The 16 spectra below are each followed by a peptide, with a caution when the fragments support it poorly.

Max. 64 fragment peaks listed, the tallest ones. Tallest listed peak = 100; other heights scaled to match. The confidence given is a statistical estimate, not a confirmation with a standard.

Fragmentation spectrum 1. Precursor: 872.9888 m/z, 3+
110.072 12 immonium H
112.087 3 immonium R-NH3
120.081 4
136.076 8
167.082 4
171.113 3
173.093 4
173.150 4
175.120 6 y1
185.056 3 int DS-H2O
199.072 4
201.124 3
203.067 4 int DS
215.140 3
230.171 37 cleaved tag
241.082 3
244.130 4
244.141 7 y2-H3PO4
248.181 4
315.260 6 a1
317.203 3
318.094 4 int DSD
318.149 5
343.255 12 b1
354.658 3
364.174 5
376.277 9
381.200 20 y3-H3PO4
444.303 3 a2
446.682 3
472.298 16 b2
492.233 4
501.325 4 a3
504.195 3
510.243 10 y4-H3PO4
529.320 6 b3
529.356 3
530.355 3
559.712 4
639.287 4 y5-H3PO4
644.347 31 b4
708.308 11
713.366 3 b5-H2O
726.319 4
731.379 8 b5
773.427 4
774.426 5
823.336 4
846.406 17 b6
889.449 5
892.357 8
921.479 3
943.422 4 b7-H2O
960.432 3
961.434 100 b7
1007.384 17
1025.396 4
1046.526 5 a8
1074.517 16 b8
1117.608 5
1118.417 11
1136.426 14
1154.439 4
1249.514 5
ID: (+229.16)-LEGDSDDLLEDS(+79.97)DS(+79.97)EEHS(+79.97)R (almost certain)
PTMs: a TMT 6/10/11-plex tag on the N-terminus, phosphorylation on S12, phosphorylation on S14 and phosphorylation on S18
Calculated mass: 2615.9394 Da
Organism: Mus musculus

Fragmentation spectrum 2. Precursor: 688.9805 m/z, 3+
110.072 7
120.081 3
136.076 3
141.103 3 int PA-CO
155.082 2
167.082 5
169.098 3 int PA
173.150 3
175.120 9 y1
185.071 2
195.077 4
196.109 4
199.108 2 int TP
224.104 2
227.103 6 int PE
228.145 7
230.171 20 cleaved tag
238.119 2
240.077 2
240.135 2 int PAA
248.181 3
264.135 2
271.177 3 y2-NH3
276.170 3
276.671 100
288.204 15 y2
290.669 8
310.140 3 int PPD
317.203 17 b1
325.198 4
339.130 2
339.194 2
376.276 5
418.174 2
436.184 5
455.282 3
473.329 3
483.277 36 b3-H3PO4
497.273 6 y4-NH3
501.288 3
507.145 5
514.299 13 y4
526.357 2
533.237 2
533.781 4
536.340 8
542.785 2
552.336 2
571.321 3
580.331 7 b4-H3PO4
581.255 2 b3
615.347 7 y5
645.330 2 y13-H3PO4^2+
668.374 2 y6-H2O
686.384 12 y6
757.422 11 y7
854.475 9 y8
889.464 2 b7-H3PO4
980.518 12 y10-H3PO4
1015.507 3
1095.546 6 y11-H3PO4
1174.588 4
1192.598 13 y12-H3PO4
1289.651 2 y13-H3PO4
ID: (+229.16)-SPS(+79.97)PPPDGS(+79.97)PAATPEIR (almost certain)
PTMs: a TMT 6/10/11-plex tag on the N-terminus, phosphorylation on S3 and phosphorylation on S9
Calculated mass: 2063.9169 Da
Organism: Mus musculus

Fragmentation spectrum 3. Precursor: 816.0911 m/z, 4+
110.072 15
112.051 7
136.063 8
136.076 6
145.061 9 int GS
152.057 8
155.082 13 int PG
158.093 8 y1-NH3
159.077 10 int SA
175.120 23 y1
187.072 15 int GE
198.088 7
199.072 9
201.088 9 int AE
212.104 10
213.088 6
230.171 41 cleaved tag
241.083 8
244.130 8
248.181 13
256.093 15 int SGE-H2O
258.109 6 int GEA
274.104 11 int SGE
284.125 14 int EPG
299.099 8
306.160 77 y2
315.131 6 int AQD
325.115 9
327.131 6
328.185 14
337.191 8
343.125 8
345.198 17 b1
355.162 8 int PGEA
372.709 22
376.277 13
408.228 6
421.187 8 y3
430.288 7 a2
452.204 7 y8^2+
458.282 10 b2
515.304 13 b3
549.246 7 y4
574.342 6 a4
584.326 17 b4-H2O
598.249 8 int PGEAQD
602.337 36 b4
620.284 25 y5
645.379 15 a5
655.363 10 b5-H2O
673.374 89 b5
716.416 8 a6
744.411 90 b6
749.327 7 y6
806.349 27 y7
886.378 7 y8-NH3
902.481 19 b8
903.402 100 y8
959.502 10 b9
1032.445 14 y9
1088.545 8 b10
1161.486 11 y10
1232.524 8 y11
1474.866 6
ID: (+229.16)-DLGSAAASGES(+79.97)AGGGDGGSDTAEEPGEAQDMR (about even); (+229.16)-DLGSAAASGESAGGGDGGS(+79.97)DTAEEPGEAQDMR (less likely); (+229.16)-DLGSAAASGESAGGGDGGSDT(+79.97)AEEPGEAQDMR (less likely)
Same sequence; the site is what is uncertain.

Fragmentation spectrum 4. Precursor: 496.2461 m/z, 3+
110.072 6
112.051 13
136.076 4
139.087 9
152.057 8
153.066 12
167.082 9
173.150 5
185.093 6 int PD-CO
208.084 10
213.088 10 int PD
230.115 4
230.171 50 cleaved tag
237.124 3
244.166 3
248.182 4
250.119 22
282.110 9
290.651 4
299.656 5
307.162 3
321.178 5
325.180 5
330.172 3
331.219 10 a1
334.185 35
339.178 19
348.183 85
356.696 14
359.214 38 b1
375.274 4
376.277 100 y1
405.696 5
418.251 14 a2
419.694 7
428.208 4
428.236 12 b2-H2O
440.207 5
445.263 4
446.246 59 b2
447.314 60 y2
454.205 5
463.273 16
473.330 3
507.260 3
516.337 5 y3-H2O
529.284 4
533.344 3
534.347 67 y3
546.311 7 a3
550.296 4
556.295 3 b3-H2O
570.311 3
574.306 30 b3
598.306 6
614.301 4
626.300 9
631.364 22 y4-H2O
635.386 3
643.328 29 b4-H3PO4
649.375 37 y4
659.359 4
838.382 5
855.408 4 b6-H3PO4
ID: (+229.16)-ESQS(+79.97)PDSAK(+229.16) (almost certain)
PTMs: a TMT 6/10/11-plex tag on the N-terminus, phosphorylation on S4 and a TMT 6/10/11-plex tag on K9
Calculated mass: 1485.7118 Da

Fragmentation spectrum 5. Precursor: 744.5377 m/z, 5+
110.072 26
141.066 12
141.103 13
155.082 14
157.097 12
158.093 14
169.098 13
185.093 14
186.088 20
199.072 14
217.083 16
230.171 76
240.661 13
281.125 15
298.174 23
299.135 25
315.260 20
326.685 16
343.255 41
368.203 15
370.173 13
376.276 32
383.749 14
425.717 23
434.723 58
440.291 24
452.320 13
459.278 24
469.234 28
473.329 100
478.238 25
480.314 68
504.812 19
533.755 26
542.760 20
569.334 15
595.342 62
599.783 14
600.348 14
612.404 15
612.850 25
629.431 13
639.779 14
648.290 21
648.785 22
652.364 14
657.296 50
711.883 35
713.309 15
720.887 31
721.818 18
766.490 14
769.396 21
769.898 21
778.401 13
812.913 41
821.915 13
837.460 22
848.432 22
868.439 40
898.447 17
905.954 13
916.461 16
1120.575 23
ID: unidentified

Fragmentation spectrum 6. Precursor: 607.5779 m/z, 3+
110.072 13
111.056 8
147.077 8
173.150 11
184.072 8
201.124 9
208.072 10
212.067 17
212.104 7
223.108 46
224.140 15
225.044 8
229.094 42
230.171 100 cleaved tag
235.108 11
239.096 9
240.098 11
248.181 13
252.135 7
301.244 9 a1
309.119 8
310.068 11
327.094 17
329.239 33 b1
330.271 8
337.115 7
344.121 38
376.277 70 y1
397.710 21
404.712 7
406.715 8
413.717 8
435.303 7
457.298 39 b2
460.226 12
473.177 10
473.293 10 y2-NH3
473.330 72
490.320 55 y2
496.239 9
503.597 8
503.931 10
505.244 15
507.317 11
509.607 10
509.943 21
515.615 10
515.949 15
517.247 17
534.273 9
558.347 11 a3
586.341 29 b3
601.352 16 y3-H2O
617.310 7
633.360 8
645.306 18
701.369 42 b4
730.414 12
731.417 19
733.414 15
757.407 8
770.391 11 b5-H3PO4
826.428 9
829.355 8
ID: (+229.16)-VQEDS(+79.97)S(+79.97)S(+79.97)ENK(+229.16) (almost certain)
PTMs: a TMT 6/10/11-plex tag on the N-terminus, phosphorylation on S5, phosphorylation on S6, phosphorylation on S7 and a TMT 6/10/11-plex tag on K10
Calculated mass: 1819.7085 Da
Organism: Mus musculus

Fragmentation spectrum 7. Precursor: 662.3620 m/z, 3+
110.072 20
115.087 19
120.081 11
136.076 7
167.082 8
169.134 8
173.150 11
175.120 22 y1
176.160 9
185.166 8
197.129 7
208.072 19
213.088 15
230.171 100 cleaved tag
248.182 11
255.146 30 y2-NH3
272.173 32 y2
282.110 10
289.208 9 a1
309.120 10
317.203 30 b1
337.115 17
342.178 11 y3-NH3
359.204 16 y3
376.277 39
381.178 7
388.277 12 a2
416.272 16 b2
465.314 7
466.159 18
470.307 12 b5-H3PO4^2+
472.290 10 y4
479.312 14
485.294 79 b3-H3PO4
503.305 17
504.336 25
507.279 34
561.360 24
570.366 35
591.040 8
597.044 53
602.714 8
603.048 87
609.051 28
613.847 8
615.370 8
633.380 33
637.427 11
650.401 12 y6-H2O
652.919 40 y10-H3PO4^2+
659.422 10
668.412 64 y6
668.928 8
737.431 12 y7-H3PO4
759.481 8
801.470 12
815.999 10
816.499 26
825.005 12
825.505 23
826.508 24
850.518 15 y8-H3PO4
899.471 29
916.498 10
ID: (+229.16)-SVS(+79.97)PK(+229.16)LS(+79.97)PVISPR (almost certain)
PTMs: a TMT 6/10/11-plex tag on the N-terminus, phosphorylation on S3, a TMT 6/10/11-plex tag on K5 and phosphorylation on S7
Calculated mass: 1984.0565 Da

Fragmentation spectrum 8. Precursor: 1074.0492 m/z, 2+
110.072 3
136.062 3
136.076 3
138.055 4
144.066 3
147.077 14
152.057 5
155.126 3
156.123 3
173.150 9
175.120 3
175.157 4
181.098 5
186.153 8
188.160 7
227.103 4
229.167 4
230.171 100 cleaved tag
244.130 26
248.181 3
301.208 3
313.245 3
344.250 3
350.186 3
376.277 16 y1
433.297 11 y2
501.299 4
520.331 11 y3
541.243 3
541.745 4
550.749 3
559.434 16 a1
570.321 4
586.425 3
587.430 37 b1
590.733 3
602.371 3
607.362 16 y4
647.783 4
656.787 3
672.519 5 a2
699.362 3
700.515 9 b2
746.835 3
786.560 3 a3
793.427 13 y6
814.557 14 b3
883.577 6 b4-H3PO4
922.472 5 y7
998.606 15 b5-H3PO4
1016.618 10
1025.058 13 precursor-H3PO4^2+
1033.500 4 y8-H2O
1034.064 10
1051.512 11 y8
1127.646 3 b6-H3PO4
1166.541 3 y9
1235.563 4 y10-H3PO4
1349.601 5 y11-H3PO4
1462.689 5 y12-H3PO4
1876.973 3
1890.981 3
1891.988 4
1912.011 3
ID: (+229.16)-K(+229.16)LNS(+79.97)DEEGESSGK(+229.16) (almost certain)
PTMs: a TMT 6/10/11-plex tag on the N-terminus, a TMT 6/10/11-plex tag on K1, phosphorylation on S4 and a TMT 6/10/11-plex tag on K13
Calculated mass: 2146.0763 Da
Organism: Mus musculus

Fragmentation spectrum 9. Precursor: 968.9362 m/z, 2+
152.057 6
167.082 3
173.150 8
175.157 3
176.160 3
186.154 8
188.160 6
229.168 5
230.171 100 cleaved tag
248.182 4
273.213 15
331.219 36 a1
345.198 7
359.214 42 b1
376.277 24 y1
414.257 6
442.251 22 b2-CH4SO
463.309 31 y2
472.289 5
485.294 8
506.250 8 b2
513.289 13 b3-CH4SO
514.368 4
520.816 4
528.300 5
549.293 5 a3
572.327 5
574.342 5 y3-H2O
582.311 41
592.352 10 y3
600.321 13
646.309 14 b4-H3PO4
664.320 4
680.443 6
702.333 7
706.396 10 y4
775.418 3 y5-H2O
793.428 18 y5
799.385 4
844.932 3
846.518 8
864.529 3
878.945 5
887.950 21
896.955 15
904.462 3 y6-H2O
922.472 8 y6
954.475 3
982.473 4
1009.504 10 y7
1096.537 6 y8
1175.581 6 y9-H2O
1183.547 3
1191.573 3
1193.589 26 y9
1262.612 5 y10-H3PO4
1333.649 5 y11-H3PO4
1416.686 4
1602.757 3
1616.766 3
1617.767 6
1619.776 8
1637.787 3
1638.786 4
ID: (+229.16)-EM(+15.99)AS(+79.97)PSSESNESK(+229.16) (almost certain)
PTMs: a TMT 6/10/11-plex tag on the N-terminus, oxidation on M2, phosphorylation on S4 and a TMT 6/10/11-plex tag on K13
Calculated mass: 1935.8538 Da
Organism: Mus musculus

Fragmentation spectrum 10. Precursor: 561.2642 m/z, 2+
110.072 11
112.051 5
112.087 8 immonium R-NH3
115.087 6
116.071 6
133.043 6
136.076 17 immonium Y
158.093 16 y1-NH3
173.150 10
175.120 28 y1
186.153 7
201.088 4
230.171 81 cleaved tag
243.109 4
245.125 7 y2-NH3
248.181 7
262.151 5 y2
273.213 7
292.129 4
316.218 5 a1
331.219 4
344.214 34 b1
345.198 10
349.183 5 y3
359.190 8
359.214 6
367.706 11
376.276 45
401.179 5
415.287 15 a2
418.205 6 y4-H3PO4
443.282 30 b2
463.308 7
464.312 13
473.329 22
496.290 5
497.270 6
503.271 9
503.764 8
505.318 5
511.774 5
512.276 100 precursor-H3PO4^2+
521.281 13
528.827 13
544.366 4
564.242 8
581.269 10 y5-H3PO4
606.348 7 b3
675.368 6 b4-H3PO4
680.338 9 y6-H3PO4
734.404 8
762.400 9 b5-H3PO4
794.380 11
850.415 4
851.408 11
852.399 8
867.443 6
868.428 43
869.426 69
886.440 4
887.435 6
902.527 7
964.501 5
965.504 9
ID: (+229.16)-NVYS(+79.97)SSR (highly likely); (+229.16)-NVYSS(+79.97)SR (less likely)
Same sequence; the site is what is uncertain.
PTMs: a TMT 6/10/11-plex tag on the N-terminus and phosphorylation on S4
Calculated mass: 1120.5117 Da
Organism: Mus musculus

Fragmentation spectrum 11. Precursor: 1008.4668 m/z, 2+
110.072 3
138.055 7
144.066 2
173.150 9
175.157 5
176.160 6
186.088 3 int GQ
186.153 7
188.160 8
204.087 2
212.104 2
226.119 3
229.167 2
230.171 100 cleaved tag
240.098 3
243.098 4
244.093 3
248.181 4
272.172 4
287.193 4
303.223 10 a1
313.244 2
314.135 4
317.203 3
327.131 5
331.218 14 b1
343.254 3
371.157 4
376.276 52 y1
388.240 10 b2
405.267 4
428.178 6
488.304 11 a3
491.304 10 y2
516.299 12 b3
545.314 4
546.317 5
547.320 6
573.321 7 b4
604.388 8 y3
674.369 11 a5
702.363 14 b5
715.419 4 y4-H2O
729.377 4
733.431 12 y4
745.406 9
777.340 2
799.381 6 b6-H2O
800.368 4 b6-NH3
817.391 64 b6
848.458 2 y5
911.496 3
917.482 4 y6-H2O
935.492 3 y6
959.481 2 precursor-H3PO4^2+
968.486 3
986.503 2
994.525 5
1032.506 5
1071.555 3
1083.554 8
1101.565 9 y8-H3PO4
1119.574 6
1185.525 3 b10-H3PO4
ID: (+229.16)-TGQGEDPS(+79.97)SDELDK(+229.16) (more likely than not); (+229.16)-TGQGEDPSS(+79.97)DELDK(+229.16) (less likely)
Same sequence; the site is what is uncertain.
Organism: Mus musculus

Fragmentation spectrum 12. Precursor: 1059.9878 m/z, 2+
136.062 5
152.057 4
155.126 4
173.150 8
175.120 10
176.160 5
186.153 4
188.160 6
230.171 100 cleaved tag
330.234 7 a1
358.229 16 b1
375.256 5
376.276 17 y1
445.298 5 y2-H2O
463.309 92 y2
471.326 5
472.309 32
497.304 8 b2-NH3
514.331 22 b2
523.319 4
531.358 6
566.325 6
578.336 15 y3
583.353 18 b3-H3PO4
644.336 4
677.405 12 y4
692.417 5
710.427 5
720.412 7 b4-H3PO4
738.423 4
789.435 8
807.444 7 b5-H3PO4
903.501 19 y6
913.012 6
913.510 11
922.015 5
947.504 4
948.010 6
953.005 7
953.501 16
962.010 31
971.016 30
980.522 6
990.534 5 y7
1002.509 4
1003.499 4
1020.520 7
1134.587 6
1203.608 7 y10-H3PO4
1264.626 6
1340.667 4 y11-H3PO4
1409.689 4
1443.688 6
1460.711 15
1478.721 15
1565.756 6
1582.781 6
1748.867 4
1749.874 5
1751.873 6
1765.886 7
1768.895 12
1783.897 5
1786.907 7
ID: (+229.16)-QRS(+79.97)HSGS(+79.97)SPEVDSK(+229.16) (about even); (+229.16)-QRS(+79.97)HS(+79.97)GSSPEVDSK(+229.16) (less likely); (+229.16)-QRS(+79.97)HSGSS(+79.97)PEVDSK(+229.16) (less likely)
Same sequence; the site is what is uncertain.
Organism: Mus musculus

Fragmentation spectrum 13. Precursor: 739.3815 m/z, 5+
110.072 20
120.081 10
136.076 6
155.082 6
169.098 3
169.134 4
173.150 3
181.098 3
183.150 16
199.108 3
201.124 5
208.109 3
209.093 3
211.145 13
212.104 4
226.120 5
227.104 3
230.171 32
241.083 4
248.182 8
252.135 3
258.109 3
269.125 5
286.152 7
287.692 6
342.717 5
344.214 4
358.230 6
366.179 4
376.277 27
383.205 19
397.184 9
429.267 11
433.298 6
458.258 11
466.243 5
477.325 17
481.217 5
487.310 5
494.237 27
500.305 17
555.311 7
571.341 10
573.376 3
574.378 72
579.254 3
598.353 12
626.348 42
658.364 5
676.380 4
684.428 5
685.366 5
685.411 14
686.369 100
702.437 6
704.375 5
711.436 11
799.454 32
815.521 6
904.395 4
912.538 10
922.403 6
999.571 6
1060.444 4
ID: unassigned

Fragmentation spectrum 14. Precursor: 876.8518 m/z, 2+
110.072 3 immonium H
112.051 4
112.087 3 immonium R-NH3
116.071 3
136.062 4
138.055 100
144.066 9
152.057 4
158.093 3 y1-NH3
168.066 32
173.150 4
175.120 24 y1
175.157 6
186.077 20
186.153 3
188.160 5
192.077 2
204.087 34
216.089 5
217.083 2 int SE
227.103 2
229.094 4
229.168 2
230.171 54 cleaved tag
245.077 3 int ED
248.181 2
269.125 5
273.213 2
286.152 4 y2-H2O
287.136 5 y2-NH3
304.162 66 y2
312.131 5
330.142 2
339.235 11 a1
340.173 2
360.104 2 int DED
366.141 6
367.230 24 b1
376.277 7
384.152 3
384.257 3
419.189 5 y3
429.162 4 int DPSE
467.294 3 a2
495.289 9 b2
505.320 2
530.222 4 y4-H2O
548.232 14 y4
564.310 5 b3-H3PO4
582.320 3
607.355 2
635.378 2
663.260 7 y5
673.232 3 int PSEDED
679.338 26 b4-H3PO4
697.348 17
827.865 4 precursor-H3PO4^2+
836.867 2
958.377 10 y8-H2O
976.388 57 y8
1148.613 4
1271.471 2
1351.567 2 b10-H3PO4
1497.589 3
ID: (+229.16)-HQS(+79.97)DPSEDEDER (highly likely)
PTMs: a TMT 6/10/11-plex tag on the N-terminus and phosphorylation on S3
Calculated mass: 1751.6839 Da
Organism: Mus musculus

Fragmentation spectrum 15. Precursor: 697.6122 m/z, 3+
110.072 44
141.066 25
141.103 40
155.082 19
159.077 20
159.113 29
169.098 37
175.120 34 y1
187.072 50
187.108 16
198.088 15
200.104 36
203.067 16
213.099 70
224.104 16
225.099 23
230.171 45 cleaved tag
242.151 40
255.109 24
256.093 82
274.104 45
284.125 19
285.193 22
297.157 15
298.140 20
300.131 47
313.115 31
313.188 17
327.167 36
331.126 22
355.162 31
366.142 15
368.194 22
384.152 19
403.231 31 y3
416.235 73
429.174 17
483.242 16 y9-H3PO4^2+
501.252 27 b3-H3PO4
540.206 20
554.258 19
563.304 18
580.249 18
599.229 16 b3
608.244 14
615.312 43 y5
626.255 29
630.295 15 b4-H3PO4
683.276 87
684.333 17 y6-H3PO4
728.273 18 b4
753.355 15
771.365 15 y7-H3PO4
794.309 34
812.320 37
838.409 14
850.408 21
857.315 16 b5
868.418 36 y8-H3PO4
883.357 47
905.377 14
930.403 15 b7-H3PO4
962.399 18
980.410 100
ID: (+229.16)-SS(+79.97)DEENGPPSS(+79.97)PDLDR (more likely than not); (+229.16)-S(+79.97)SDEENGPPSS(+79.97)PDLDR (less likely)
Same sequence; the site is what is uncertain.
Organism: Mus musculus

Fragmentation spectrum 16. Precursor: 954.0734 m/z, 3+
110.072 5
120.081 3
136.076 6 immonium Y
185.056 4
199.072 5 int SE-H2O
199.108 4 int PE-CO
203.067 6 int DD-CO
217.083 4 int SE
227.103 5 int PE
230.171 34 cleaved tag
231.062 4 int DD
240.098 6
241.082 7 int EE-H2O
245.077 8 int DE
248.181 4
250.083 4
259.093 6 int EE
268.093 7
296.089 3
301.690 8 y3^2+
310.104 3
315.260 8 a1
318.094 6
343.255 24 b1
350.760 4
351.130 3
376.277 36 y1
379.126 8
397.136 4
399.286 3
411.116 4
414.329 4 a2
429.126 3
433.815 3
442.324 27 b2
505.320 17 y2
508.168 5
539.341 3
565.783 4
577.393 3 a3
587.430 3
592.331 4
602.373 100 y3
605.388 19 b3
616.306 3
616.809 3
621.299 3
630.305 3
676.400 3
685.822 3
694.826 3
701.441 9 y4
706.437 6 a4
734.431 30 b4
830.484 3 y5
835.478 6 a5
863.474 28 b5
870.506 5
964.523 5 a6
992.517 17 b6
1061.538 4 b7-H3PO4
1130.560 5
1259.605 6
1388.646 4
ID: (+229.16)-LVYEEES(+79.97)SEEES(+79.97)DDEVPEK(+229.16) (about even); (+229.16)-LVYEEESS(+79.97)EEES(+79.97)DDEVPEK(+229.16) (less likely); (+229.16)-LVYEEES(+79.97)S(+79.97)EEESDDEVPEK(+229.16) (less likely)
Same sequence; the site is what is uncertain.
Organism: Mus musculus

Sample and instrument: Sampled organism(s): Mus musculus. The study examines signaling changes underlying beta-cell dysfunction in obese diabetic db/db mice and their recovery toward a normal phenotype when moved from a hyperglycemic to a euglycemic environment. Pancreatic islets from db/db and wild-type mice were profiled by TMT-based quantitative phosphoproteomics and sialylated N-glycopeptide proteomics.